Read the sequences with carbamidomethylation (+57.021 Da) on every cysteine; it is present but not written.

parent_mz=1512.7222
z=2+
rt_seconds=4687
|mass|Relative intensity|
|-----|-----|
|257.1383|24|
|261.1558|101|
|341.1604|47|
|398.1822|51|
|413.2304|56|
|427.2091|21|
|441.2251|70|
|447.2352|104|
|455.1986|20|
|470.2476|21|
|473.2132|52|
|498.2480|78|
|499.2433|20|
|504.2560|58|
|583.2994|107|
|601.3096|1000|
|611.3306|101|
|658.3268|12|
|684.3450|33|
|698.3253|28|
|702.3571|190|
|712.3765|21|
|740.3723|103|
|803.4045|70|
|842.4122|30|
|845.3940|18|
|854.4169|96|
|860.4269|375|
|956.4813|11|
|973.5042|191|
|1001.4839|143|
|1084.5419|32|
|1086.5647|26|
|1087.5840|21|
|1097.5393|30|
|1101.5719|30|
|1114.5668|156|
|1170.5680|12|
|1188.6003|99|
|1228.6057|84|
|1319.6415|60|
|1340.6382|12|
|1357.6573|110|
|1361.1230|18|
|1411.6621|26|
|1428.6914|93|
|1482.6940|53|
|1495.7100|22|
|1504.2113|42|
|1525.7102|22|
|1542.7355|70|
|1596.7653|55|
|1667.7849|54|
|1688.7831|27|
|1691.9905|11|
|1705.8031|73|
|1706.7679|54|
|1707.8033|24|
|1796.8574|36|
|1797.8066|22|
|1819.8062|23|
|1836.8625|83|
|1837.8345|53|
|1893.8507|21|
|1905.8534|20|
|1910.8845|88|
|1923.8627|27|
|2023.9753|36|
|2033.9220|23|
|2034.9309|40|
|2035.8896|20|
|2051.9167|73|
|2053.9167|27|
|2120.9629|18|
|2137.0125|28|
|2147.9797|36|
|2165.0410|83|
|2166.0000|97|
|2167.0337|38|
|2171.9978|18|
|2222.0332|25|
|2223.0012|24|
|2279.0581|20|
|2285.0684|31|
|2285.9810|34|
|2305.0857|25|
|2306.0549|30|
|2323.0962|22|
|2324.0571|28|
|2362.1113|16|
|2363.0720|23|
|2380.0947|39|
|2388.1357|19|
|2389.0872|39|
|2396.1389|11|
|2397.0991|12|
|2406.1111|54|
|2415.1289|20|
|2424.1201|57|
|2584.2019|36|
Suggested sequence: GVFHGLENFINEANYMSQIGTTPGWGGK, 0.99
Molecular formula: C136H198N36O41S
Share of listed intensity explained: 77%
Cleavages seen: 22 of 27
Source protein: Glutamate dehydrogenase, mitochondrial (Gdh, P54385)
Location: 266-293
Organism: Drosophila melanogaster
Precursor neutral mass: 3023.430 Da
Fragment matches:
y3 261.1558
y4 447.2352
y5 504.2560
y6 601.3096
y7 702.3571
y8 803.4045
y9 860.4269
y10 973.5042
y11 1101.5719
y12 1188.6003
y13 1319.6415
y14 1482.6940
y16 1667.7849
y18 1910.8845
y21 2285.0684
y24 2584.2019
b4 441.2251
b5 498.2480
b6 611.3306
b7 740.3723
b8 854.4169
b9 1001.4839
b10 1114.5668
b11 1228.6057
b12 1357.6573
b13 1428.6914
b14 1542.7355
b15 1705.8031
b17 1923.8627
b18 2051.9167
b20 2222.0332
b21 2323.0962
b22 2424.1201
y7-H2O 684.3450
y9-H2O 842.4122
y10-NH3 956.4813
y11-NH3 1084.5419
y18-NH3 1893.8507
y22-NH3 2397.0991
b10-NH3 1097.5393
b12-NH3 1340.6382
b13-NH3 1411.6621
b14-NH3 1525.7102
b15-NH3 1688.7831
b16-NH3 1819.8062
b17-H2O 1905.8534
b18-H2O 2033.9220
b19-NH3 2147.9797
b21-H2O 2305.0857
b21-NH3 2306.0549
b22-H2O 2406.1111
a4 413.2304
a5 470.2476
a7 712.3765
a22 2396.1389
parent-NH3++ 1504.2113
int PGW 341.1604
int PGWG 398.1822
b18-H2O 13C 2034.9309

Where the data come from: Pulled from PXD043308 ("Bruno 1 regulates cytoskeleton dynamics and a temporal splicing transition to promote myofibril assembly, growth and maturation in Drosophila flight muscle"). Taxon: Drosophila melanogaster. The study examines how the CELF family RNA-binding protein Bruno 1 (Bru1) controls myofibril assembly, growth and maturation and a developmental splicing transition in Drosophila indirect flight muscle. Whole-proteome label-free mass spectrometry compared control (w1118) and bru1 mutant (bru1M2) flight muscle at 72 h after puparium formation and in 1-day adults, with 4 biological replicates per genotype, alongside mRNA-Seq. Conditions of this sample: material: flight muscle. Proteins were digested with trypsin. Spectra from Q Exactive HF, fragmentation method HCD.